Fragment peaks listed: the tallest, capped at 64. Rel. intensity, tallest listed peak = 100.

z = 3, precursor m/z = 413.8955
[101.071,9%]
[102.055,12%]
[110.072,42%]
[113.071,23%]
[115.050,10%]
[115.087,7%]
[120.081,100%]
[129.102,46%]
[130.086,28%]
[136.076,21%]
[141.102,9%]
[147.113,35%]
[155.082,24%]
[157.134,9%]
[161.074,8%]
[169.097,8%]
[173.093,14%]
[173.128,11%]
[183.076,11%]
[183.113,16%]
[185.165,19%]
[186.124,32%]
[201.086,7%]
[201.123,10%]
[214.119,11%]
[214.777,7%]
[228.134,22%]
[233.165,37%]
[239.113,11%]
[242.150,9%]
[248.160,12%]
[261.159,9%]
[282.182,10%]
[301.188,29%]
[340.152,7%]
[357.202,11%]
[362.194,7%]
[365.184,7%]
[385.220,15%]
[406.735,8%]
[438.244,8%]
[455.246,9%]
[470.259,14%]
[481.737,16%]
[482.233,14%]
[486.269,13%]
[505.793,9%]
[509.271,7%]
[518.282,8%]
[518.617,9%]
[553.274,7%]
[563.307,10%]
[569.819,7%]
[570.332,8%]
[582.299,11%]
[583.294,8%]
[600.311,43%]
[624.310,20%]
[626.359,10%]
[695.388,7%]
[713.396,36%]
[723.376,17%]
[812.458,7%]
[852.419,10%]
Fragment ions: 102.055 = a1; 110.072 = immonium H; 129.102 = y1-H2O; 130.086 = y1-NH3; 147.113 = y1; 173.093 = a2; 183.076 = b2-H2O; 201.086 = b2; 248.160 = y2; 357.202 = y6(2+); 385.220 = y3; 406.735 = y7(2+); 455.246 = y8-NH3(2+); 486.269 = y4; 509.271 = b5-H2O; 582.299 = y5-H2O; 600.311 = y5; 695.388 = y6-H2O; 713.396 = y6; 812.458 = y7
Putative peptide: EALNVINTHTK [firm, 99%]
Chemical formula: C53H90N16O18
Calculated mass: 1238.6619 Da
Explained intensity: 36%
Cleavages seen: 8 of 10
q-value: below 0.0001
Protein: Signal recognition particle subunit SRP72 (Srp72, F8VQC1)
Neutral mass: 1238.665 Da
Stretches of unproven order: E1-A2, L3-N4
Looks chimeric with: FLQEVADHPGK, charge 3, m/z 414.22; its peaks: 261.159 = b2; 301.188 = y3; 438.244 = y4; 553.274 = y5; 624.310 = y6; 723.376 = y7; 852.419 = y8

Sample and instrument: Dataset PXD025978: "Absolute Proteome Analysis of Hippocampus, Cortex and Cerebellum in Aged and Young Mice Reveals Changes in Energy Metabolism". Source organism: Mus musculus. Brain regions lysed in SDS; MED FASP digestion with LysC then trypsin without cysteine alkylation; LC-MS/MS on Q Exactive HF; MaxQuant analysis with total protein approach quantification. Experimental condition: strain: C57BL/10J; extract: SDS lysate, MED FASP LysC and trypsin digest. Digest: trypsin. Instrument: Q Exactive HF (fragmentation by HCD).